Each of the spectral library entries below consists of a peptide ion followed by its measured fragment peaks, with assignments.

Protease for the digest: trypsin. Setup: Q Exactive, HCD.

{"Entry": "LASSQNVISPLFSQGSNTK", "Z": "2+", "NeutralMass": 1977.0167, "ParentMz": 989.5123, "ions": {"101.071": [28, "imm. Q"], "110.071": 26, "129.102": [19, "y1-H2O"], "147.112": [21, "y1"], "157.133": [21, "a2"], "185.128": [35, "b2"], "186.123": [17, "internal-NV-CO"], "214.118": [31, "internal-NV"], "216.097": [39, "internal-SQ"], "223.155": 17, "243.108": [20, "internal-QN"], "248.160": [22, "y2"], "251.149": 31, "303.128": [17, "internal-SSQ"], "325.150": 17, "327.201": [18, "internal-NVI"], "330.139": [21, "internal-SQN"], "341.182": [18, "b4-H2O"], "342.177": [21, "internal-QNV"], "358.208": [17, "internal-PLF"], "417.170": [22, "internal-SSQN"], "429.209": [27, "internal-SQNV"], "499.214": 17, "506.254": [53, "y5"], "516.239": 36, "570.252": 18, "584.263": [33, "b6-NH3"], "601.290": [23, "b6"], "617.283": [16, "y6-NH3"], "634.311": [19, "y6"], "655.337": 26, "682.342": [18, "b7-H2O"], "683.335": [29, "b7-NH3"], "700.359": [37, "b7"], "721.343": [58, "y7"], "868.411": [33, "y8"], "909.480": 21, "1078.549": [100, "y10"], "1165.581": [87, "y11"], "1278.663": [64, "y12"]}}
P(correct): 99%